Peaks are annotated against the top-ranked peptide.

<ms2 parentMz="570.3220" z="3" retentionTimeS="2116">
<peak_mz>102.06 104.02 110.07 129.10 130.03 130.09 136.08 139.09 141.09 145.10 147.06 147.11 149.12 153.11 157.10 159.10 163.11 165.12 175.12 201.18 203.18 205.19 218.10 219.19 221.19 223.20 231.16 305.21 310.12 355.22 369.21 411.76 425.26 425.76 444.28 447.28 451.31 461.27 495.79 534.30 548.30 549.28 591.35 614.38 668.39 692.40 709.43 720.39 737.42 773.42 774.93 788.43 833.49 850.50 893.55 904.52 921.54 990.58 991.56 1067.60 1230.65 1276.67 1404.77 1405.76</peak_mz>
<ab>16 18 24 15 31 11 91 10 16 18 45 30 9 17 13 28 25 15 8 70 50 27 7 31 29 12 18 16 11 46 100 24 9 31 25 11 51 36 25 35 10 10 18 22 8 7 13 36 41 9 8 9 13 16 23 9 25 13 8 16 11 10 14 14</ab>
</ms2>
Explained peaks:
102.06,imm(E)
136.08,imm(Y)
231.16,b1++
305.21,tag ion
369.21,b3++
425.76,b4++
451.31,y1+
461.27,b5++
548.30,b6++
591.35,b2-NH3+
614.38,y2+
709.43,a3+
720.39,b3-NH3+
737.42,b3+
788.43,y3+
833.49,b4-NH3+
850.50,b4+
893.55,a5+
904.52,b5-NH3+
921.54,b5+
1230.65,y7-H2O+
Proposed peptide: [iTRAQ8plex]-RFEIAC[Propionamide]YK[iTRAQ8plex], probability 90%
Mods: an iTRAQ 8-plex tag on the N-terminus, propionamide on C6 and an iTRAQ 8-plex tag on K8; Precursor error: -8.8 ppm; Bond coverage: 6 of 7; From protein: Ribosome maturation protein SBDS (SBDS, A0A8C2RQE0); Protein's organism: Capra hircus; Precursor neutral mass: 1707.944 Da; Residues the ladder does not order: F2-E3

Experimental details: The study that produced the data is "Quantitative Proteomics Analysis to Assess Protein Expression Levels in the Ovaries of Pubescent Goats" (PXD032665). Species: Capra hircus. The sample: strain: Anhui white goat; material: ovary; itraq mix: prepubertal and pubertal ovaries. Protease used: trypsin. For these measurements the instrument was Q Exactive HF.